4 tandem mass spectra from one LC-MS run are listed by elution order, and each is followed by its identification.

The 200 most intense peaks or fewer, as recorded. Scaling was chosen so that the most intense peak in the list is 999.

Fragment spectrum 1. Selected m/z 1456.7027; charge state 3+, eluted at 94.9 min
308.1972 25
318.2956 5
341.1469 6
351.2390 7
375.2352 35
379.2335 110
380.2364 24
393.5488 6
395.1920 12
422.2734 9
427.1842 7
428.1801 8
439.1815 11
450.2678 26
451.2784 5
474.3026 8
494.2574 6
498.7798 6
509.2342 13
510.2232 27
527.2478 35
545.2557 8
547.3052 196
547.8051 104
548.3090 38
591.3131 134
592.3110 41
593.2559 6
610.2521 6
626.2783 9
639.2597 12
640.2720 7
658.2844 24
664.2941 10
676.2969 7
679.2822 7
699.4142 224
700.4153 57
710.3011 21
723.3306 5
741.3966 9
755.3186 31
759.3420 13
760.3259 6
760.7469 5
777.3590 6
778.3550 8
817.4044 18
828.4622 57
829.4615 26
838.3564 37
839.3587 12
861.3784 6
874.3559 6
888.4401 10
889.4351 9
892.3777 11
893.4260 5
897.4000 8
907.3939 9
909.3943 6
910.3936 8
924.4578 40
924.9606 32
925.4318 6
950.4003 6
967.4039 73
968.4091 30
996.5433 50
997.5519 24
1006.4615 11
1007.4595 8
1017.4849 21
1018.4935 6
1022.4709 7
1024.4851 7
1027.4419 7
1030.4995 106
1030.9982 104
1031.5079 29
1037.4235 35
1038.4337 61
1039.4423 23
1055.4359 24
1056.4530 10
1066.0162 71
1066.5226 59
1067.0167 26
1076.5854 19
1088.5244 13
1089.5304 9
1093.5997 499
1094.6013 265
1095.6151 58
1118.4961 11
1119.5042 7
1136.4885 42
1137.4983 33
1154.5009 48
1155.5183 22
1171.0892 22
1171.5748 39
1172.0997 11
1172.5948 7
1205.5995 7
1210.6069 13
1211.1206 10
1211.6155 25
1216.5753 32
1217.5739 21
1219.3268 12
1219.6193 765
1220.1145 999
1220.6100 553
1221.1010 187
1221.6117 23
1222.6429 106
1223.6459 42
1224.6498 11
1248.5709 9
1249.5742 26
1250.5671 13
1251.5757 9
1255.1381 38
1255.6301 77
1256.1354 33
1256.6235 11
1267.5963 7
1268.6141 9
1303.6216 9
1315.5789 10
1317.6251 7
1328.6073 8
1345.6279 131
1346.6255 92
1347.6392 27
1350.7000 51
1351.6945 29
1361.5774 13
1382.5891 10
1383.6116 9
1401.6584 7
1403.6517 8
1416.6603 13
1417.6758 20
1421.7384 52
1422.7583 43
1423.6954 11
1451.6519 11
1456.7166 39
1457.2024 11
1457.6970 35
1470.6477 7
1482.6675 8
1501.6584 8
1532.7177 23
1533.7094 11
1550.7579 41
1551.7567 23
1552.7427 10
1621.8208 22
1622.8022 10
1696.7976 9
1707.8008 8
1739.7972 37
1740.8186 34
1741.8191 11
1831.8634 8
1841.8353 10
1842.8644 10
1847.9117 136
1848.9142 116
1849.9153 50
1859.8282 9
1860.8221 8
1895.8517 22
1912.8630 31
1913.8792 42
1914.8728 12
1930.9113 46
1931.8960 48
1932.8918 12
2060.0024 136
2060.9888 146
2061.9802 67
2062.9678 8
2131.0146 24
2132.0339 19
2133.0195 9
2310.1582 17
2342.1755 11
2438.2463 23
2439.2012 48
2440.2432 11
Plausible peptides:
* EQTSVMTDYVIDSVQYAPPLAPDPEAEAQEPPAEPQVISR - secure, 99%
Monoisotopic mass: 4367.0791 Da | Error: +1.6 ppm | Precursor neutral mass: 4367.086 Da | Residues whose order the peaks leave open: E1-V5, T7-D8, D12-Q15, P19-L20, P22-D23, P24-E25, P32-A33, P35-Q36, I38-R40
Peak identities:
1220.1145 → y23 2+ 13C
1219.6193 → y23 2+
1220.6100 → y23 2+ 13C2
1093.5997 → y10
1094.6013 → y10 13C
699.4142 → y6
547.3052 → y10 2+
1221.1010 → y23 2+ 13C3
2060.9888 → y19 13C
1847.9117 → y17
2060.0024 → y19
591.3131 → internal PPLAPD
1848.9142 → y17 13C
379.2335 → internal APPL
1030.4995 → y19 2+
1222.6429 → y11
1030.9982 → y19 2+ 13C
547.8051 → y10 2+ 13C
1255.6301 → y24 2+ 13C
1066.0162 → y20 2+
2061.9802 → y19 13C2
1066.5226 → y20 2+ 13C
700.4153 → y6 13C
828.4622 → y7
1421.7384 → y13
1350.7000 → y12
1849.9153 → y17 13C2
996.5433 → y9
1154.5009 → b10
1223.6459 → y11 13C
1913.8792 → b17-NH3
1136.4885 → b10-H2O
592.3110 → internal PPLAPD 13C
1550.7579 → y14
924.4578 → y17 2+
548.3090 → y10 2+ 13C2
1255.1381 → y24 2+
527.2478 → b5-H2O
1037.4235 → b9-H2O
375.2352 → y3
1137.4983 → b10-H2O 13C
1256.1354 → y24 2+ 13C2
924.9606 → y17 2+ 13C
1912.8630 → b17-H2O
1351.6945 → y12 13C
1031.5079 → y19 2+ 13C2
510.2232 → internal PDPEA
1249.5742 → b11-H2O
829.4615 → y7 13C
1067.0167 → y20 2+ 13C2
308.1972 → internal PPL
380.2364 → internal APPL 13C
2131.0146 → y20
658.2844 → b6-H2O
1055.4359 → b9
997.5519 → y9 13C
1551.7567 → y14 13C
2438.2463 → y23
1171.0892 → y22 2+
1621.8208 → y15
1076.5854 → y10-NH3
2132.0339 → y20 13C
759.3420 → b7-H2O
1210.6069 → y23-H2O 2+
1250.5671 → b11-H2O 13C
395.1920 → internal EPPA
1914.8728 → b17-NH3 13C
639.2597 → internal PDPEAE
1224.6498 → y11 13C2
892.3777 → b8
1451.6519 → b13-H2O
439.1815 → internal PDPE
1841.8353 → b16-H2O
1251.5757 → b11-H2O 13C2
1859.8282 → b16
1696.7976 → b15
626.2783 → internal PEAEAQ
2133.0195 → y20 13C2
545.2557 → b5
2062.9678 → y19 13C3
474.3026 → y4
1860.8221 → b16 13C
428.1801 → b4-H2O
1205.5995 → y11-NH3
1267.5963 → b11
1027.4419 → a9
427.1842 → internal PEAE
676.2969 → b6
760.3259 → b7-NH3
498.7798 → y9 2+
494.2574 → internal PLAPD
874.3559 → b8-H2O
341.1469 → b3-H2O

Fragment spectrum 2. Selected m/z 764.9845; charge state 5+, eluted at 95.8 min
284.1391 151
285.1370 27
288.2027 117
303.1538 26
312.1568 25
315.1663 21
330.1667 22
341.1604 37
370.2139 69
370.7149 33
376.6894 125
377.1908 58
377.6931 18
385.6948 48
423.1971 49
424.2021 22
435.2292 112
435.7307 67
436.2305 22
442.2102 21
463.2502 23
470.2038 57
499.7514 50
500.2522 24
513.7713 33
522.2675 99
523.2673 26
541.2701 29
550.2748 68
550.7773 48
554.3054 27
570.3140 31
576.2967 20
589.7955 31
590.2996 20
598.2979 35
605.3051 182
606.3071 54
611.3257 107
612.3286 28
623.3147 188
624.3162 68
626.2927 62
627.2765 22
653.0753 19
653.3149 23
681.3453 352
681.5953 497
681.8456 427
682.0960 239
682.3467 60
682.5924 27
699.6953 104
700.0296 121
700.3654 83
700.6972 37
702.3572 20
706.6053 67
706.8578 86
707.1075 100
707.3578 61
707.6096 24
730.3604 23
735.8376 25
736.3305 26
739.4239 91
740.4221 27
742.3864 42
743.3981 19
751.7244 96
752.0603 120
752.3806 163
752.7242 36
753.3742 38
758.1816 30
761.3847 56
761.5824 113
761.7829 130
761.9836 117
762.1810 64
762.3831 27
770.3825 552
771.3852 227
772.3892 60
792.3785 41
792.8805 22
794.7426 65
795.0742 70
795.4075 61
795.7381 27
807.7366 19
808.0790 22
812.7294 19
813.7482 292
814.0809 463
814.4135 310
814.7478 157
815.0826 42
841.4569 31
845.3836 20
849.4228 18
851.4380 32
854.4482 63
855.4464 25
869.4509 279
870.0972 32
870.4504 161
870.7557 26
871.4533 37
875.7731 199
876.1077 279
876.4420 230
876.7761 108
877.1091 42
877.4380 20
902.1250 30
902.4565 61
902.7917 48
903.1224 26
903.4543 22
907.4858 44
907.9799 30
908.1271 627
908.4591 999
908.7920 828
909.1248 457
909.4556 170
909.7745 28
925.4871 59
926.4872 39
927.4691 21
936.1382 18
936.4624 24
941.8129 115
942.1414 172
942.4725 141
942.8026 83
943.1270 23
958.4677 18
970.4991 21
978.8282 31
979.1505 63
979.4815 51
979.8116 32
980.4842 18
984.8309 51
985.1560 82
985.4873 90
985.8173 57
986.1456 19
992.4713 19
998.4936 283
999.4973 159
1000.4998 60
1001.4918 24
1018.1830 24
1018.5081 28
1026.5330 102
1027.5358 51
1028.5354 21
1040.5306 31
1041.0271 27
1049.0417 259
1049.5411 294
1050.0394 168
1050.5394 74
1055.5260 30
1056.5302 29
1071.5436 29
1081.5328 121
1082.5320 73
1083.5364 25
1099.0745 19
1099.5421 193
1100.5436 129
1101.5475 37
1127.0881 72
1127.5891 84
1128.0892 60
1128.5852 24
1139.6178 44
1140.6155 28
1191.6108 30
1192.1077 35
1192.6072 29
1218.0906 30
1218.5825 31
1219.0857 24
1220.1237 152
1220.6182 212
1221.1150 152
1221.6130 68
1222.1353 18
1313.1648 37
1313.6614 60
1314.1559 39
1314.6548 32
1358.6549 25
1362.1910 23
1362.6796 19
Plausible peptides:
* HGLDVTFVETPWGEGVPADRFEEILTADKGHEIR - secure, 99%
Monoisotopic mass: 3819.8857 Da | Error: +0.1 ppm | Precursor neutral mass: 3819.886 Da | Residues whose order the peaks leave open: H1-D4, G15-V16, P17-D19, R20-I24, H31-E32, I33-R34
Peak identities:
908.4591 → y24 3+ 13C
908.7920 → y24 3+ 13C2
908.1271 → y24 3+
770.3825 → b7
814.0809 → y22 3+ 13C
909.1248 → y24 3+ 13C3
814.4135 → y22 3+ 13C2
1049.5411 → y18 2+ 13C
813.7482 → y22 3+
998.4936 → b9
869.4509 → b8
876.1077 → y23 3+ 13C
1049.0417 → y18 2+
876.4420 → y23 3+ 13C2
771.3852 → b7 13C
1220.6182 → y22 2+ 13C
875.7731 → y23 3+
1099.5421 → b10
623.3147 → b6
605.3051 → b6-H2O
942.1414 → y25 3+ 13C
1050.0394 → y18 2+ 13C2
752.3806 → b7-H2O
870.4504 → b8 13C
999.4973 → b9 13C
814.7478 → y22 3+ 13C3
1221.1150 → y22 2+ 13C2
1220.1237 → y22 2+
284.1391 → internal PW
942.4725 → y25 3+ 13C2
761.7829 → prec-NH3 5+ 13C
1100.5436 → b10 13C
376.6894 → b7-H2O 2+
700.0296 → y18 3+ 13C
1081.5328 → b10-H2O
752.0603 → y20 3+ 13C
761.9836 → prec-NH3 5+ 13C2
288.2027 → y2
941.8129 → y25 3+
761.5824 → prec-NH3 5+
435.2292 → b8 2+
876.7761 → y23 3+ 13C3
611.3257 → y5
699.6953 → y18 3+
1026.5330 → y9
522.2675 → b5
751.7244 → y20 3+
739.4239 → y6
1127.5891 → y20 2+ 13C
942.8026 → y25 3+ 13C3
700.3654 → y18 3+ 13C2
1050.5394 → y18 2+ 13C3
1082.5320 → b10-H2O 13C
1127.0881 → y20 2+
795.0742 → y21 3+ 13C
370.2139 → y6 2+
624.3162 → b6 13C
550.2748 → b10 2+
1221.6130 → y22 2+ 13C3
435.7307 → b8 2+ 13C
794.7426 → y21 3+
762.1810 → prec-NH3 5+ 13C3
854.4482 → y7
626.2927 → internal PWGEGV
795.4075 → y21 3+ 13C2
1128.0892 → y20 2+ 13C2
772.3892 → b7 13C2
1000.4998 → b9 13C2
1313.6614 → y23 2+ 13C
925.4871 → y8
377.1908 → b7-H2O 2+ 13C
470.2038 → internal PWGE
761.3847 → prec-H2O 5+
606.3071 → b6-H2O 13C
1027.5358 → y9 13C
984.8309 → y26 3+
499.7514 → b9 2+
423.1971 → b4
385.6948 → b7 2+
550.7773 → b10 2+ 13C
1139.6178 → y10
907.4858 → y15 2+
742.3864 → a7
926.4872 → y8 13C
1314.1559 → y23 2+ 13C2
1101.5475 → b10 13C2
1313.1648 → y23 2+
341.1604 → internal PWG
871.4533 → b8 13C2
700.6972 → y18 3+ 13C3
1192.1077 → y21 2+ 13C
513.7713 → y9 2+
370.7149 → y6 2+ 13C
1314.6548 → y23 2+ 13C3
851.4380 → b8-H2O
589.7955 → b11-H2O 2+
841.4569 → a8
1040.5306 → y18-NH3 2+
570.3140 → y10 2+
1191.6108 → y21 2+
907.9799 → y15 2+ 13C
541.2701 → b10-H2O 2+
1071.5436 → a10
1192.6072 → y21 2+ 13C2
1140.6155 → y10 13C
612.3286 → y5 13C
740.4221 → y6 13C
554.3054 → y4
795.7381 → y21 3+ 13C3
1041.0271 → y18-NH3 2+ 13C
523.2673 → b5 13C
303.1538 → b6-H2O 2+
855.4464 → y7 13C
312.1568 → b6 2+
1083.5364 → b10-H2O 13C2
1128.5852 → y20 2+ 13C3
500.2522 → b9 2+ 13C
463.2502 → y8 2+
330.1667 → internal VET
436.2305 → b8 2+ 13C2
424.2021 → b4 13C
315.1663 → internal ADK
442.2102 → internal TPWG
1028.5354 → y9 13C2
970.4991 → a9
590.2996 → b11-H2O 2+ 13C
377.6931 → b7-H2O 2+ 13C2

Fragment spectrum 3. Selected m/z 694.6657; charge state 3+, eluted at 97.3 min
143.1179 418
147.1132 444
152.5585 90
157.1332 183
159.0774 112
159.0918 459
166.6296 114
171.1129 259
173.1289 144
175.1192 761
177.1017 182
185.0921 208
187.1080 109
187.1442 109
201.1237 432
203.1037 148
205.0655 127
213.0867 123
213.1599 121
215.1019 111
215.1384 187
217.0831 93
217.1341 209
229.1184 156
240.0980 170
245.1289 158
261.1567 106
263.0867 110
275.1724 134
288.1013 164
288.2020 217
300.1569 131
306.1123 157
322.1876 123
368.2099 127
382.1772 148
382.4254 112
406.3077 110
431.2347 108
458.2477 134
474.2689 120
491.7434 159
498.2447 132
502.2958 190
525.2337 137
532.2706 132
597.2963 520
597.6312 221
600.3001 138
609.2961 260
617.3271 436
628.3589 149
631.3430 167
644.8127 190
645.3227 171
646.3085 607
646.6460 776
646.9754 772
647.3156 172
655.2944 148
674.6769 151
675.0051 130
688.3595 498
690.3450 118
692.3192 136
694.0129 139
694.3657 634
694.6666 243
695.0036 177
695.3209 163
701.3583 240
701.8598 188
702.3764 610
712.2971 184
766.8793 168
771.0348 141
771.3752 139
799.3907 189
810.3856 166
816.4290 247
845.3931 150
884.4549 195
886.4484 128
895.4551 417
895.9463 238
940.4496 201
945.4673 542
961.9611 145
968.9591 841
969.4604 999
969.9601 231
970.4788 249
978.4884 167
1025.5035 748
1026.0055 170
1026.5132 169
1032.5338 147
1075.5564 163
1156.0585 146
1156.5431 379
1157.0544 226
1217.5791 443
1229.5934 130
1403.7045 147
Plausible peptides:
* TTCLMMLAGFETATHGEIR - probable, 90%
Precursor neutral mass: 2080.975 Da
Peak identities:
175.1192 → y1
1217.5791 → y11
609.2961 → y11 2+
694.6666 → prec 3+
701.3583 → y13 2+
288.2020 → y2
185.0921 → b2-H2O
940.4496 → y17 2+
884.4549 → y8
644.8127 → y12 2+
701.8598 → y13 2+ 13C
695.0036 → prec 3+ 13C
766.8793 → y14 2+
288.1013 → b3-H2O
306.1123 → b3
203.1037 → b2
600.3001 → y11-H2O 2+
498.2447 → y9-H2O 2+
474.2689 → y4

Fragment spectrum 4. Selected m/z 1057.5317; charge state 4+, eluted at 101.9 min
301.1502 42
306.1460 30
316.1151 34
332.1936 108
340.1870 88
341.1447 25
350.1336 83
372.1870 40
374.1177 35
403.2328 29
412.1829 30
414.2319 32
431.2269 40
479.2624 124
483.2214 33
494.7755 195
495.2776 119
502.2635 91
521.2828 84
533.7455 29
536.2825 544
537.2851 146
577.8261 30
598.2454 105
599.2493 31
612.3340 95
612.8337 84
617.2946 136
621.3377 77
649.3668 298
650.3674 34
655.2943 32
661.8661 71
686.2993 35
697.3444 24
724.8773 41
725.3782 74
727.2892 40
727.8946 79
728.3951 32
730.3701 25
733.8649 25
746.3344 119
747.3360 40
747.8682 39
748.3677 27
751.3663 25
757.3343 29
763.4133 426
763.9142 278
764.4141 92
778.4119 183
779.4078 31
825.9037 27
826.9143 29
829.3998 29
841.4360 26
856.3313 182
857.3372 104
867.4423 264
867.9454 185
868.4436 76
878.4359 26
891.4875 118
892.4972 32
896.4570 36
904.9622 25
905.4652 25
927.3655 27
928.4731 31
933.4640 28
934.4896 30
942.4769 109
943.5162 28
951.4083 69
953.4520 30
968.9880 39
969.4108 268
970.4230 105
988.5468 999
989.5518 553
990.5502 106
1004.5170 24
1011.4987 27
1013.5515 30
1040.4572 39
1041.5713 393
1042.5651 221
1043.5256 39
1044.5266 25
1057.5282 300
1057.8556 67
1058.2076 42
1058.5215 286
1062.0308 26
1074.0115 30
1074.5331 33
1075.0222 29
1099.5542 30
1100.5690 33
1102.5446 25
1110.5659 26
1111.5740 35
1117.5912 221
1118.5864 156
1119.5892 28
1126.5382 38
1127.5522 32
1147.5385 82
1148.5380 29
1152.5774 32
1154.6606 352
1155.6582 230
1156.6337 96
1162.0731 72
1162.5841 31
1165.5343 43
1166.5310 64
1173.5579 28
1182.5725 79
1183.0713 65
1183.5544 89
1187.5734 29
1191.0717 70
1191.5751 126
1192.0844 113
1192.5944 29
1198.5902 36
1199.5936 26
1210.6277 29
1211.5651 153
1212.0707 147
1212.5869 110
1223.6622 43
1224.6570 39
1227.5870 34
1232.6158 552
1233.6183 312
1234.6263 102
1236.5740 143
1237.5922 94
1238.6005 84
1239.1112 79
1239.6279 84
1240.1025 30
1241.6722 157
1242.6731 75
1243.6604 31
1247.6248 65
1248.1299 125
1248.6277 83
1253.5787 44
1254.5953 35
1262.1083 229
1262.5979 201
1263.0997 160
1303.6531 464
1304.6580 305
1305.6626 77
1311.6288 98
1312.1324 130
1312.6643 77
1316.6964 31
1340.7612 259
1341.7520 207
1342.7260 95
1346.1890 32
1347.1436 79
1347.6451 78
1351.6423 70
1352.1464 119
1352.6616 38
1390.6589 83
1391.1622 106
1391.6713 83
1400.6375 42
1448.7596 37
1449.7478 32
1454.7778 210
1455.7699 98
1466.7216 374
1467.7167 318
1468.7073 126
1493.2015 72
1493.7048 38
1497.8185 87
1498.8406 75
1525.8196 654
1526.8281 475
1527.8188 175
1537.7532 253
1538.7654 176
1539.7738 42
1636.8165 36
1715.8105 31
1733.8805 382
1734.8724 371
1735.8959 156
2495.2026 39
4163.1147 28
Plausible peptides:
* LSLDEDRLVLSVNAPDAGAADEELPVAYADEPLEIGFNAK - secure, 99%
Monoisotopic mass: 4226.0907 Da | Error: +1.7 ppm | Precursor neutral mass: 4226.098 Da | Residues whose order the peaks leave open: L1-R7, P15-A17, G18-A19, N38-K40
Peak identities:
988.5468 → y9
1525.8196 → b14
989.5518 → y9 13C
1232.6158 → y11
536.2825 → y5
1526.8281 → b14 13C
1303.6531 → y12
763.4133 → b14 2+
1041.5713 → b9
1733.8805 → y16
1466.7216 → y13
1734.8724 → y16 13C
1467.7167 → y13 13C
1233.6183 → y11 13C
1304.6580 → y12 13C
1057.5282 → prec 4+
649.3668 → y6
763.9142 → b14 2+ 13C
867.4423 → y16 2+
1340.7612 → b12
1537.7532 → y14
1117.5912 → y10
1454.7778 → b13
494.7755 → y9 2+
867.9454 → y16 2+ 13C
778.4119 → y7
1538.7654 → y14 13C
1527.8188 → b14 13C2
1241.6722 → b11
1118.5864 → y10 13C
537.2851 → y5 13C
617.2946 → internal PVAYAD
1191.5751 → b23 2+ 13C
1248.1299 → b24 2+ 13C
479.2624 → y4
495.2776 → y9 2+ 13C
1352.1464 → y26 2+ 13C
891.4875 → y8
1192.0844 → b23 2+ 13C2
942.4769 → b8
332.1936 → y3
990.5502 → y9 13C2
1234.6263 → y11 13C2
1455.7699 → b13 13C
612.3340 → b11-H2O 2+
764.4141 → b14 2+ 13C2
502.2635 → internal PVAYA
340.1870 → internal ELP
1497.8185 → a14
521.2828 → b9 2+
612.8337 → b11-H2O 2+ 13C
350.1336 → internal YAD
1248.6277 → b24 2+ 13C2
727.8946 → b13 2+
1182.5725 → b23-NH3 2+
1305.6626 → y12 13C2
621.3377 → b11 2+
868.4436 → y16 2+ 13C2
1242.6731 → b11 13C
661.8661 → b12-H2O 2+
1351.6423 → y26 2+
1191.0717 → b23 2+
1183.0713 → b23-NH3 2+ 13C
1247.6248 → b24 2+
1223.6622 → b11-H2O
1539.7738 → y14 13C2
301.1502 → internal SVN
372.1870 → internal SVNA
431.2269 → internal PVAY
1224.6570 → b11-H2O 13C
968.9880 → b19 2+
1126.5382 → b22 2+
896.4570 → b17-NH3 2+
1636.8165 → y15
374.1177 → internal DEE
316.1151 → internal ADE
650.3674 → y6 13C
1100.5690 → y10-NH3
483.2214 → internal PDAGAA
728.3951 → b13 2+ 13C
655.2943 → b6-H2O
892.4972 → y8 13C
414.2319 → internal LSVN
306.1460 → internal AYA
577.8261 → b10 2+
412.1829 → internal PDAGA
829.3998 → b7
1192.5944 → b23 2+ 13C3
1119.5892 → y10 13C2
1062.0308 → b21 2+
341.1447 → internal PDAG
733.8649 → y13 2+
904.9622 → b17 2+
905.4652 → b17 2+ 13C
1004.5170 → b20 2+

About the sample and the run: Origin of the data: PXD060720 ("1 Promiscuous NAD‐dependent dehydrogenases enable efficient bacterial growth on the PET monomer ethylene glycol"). Taxonomy: Paracoccus denitrificans SD1. Experimental condition: material: cells. Enzyme: trypsin. Mass spectrometer: Orbitrap Exploris 480. Fragmentation method: HCD.